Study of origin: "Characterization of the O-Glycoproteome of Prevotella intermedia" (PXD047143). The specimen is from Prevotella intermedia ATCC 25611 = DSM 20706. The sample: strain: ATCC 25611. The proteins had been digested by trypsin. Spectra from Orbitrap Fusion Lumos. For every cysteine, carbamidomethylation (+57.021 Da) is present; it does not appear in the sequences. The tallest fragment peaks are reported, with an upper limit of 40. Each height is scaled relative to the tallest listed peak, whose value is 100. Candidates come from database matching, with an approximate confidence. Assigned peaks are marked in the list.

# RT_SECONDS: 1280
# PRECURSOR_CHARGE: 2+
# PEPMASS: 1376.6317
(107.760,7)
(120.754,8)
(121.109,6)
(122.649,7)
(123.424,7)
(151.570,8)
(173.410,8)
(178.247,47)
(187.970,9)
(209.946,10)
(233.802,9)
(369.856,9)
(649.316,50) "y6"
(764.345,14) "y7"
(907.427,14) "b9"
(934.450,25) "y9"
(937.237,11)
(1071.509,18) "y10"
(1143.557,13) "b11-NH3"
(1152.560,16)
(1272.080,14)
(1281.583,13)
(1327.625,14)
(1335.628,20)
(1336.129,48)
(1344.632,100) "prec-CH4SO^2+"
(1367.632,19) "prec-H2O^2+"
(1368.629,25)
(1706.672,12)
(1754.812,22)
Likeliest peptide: GAQEAHEAIRPTDM[Oxidation]SAHGIDGTSQEK [uncertain, 60%]
Measured neutral mass: 2751.249 Da